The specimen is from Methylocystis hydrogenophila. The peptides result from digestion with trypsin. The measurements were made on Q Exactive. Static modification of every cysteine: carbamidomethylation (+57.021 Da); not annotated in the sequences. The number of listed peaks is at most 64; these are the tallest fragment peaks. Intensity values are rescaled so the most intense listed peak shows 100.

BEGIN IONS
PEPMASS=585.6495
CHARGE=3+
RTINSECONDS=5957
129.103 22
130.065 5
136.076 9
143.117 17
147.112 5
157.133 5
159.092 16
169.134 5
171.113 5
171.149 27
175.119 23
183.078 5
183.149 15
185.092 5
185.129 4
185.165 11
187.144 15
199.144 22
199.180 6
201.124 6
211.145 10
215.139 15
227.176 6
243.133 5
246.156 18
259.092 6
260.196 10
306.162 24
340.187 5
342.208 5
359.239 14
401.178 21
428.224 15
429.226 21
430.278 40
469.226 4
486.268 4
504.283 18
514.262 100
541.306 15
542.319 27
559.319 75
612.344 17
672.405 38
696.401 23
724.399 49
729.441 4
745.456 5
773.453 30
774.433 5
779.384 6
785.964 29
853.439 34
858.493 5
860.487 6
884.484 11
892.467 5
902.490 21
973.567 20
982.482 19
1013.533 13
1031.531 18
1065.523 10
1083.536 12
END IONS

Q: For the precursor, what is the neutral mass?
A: The calculation (m/z − 1.00728) × 3 returns 1753.927 Da.

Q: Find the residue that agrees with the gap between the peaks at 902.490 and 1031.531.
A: Spacing 129.041 -> glutamate (E), residue mass 129.043.

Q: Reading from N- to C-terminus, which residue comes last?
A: R, that is, arginine.

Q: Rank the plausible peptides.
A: RDEIPIEETLEALAR
Conf.: almost certain

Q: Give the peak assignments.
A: 514.26: b4, 559.32: y5, 724.40: b6, 430.28: y4, 672.41: y6, 853.44: b7, 773.45: y7, 306.16: b5^2, 175.12: y1, 696.40: a6, 902.49: y8, 401.18: b3, 982.48: b8, 246.16: y2, 1031.53: y9, 612.34: y11-H2O^2, 541.31: y5-H2O, 183.15: internal IP-CO, 187.14: internal TL-CO, 215.14: internal TL, 359.24: y3, 1013.53: y9-H2O, 1083.54: b9, 884.48: y8-H2O, 1065.52: b9-H2O, 211.15: internal IP, 259.09: internal EE, 243.13: internal EI, 340.19: internal EIP, 342.21: y3-NH3, 157.13: internal AL-CO, 469.23: internal PIEE, 486.27: a4, 185.13: internal AL

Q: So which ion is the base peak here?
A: m/z 514.262 represents b4, namely the first 4 residues (RDEI), charge 1+.